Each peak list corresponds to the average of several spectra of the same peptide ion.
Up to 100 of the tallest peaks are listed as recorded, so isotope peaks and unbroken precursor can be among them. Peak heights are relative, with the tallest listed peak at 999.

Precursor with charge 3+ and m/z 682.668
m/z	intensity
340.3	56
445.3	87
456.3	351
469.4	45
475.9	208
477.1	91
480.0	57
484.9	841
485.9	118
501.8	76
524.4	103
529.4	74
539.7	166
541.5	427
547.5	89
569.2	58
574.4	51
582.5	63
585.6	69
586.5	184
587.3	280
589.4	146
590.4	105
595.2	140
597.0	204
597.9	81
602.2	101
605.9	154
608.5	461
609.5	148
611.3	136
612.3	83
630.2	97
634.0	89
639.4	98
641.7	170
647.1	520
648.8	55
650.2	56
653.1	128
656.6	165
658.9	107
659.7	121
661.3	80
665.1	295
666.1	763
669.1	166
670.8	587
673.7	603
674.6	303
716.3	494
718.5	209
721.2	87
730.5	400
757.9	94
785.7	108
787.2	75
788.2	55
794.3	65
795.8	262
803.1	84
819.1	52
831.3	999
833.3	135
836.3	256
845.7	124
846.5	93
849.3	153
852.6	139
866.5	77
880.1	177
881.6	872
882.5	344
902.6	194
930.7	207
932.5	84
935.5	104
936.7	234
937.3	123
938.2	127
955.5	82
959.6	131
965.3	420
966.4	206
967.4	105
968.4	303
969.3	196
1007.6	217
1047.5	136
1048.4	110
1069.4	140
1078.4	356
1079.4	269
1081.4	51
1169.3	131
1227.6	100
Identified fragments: 456.3 y4; 587.3 y5 +M; 716.3 y6 +E; 831.3 y7 +D; 968.4 y8 +H; 484.9 y8²⁺; 1081.4 y9 +L; 541.5 y9²⁺; 605.9 y10²⁺ +E; 670.8 y11²⁺ +E; 833.3 y14²⁺ +PMP; 881.6 y15²⁺ +P; 959.6 y16²⁺ +R; 836.3 b8; 965.3 b9 +E; 1078.4 b10 +L; 539.7 b10²⁺; 608.5 b11²⁺ +H; 666.1 b12²⁺ +D; 730.5 b13²⁺ +E; 795.8 b14²⁺ +M; 880.1 b16²⁺ +PA; 569.2 y5-H2O; 966.4 b9+i; 969.3 y8+i; 1079.4 b10+i
Top hit: AGRPPMPEELHDEMPALR
Reliability: very high, 99%
Other possibilities: none
Chemical formula: C87H140N26O27S2
Source protein: Flap endonuclease Xni (ygdG, P38506)
Species: Escherichia coli
Order not shown by the fragments: A1-G2, P5-P7, P15-A16, L17-R18

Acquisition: The material is from Escherichia coli. For these spectra the fragmentation method was CID. Fragments were measured at unit resolution, so match them within 0.5 m/z.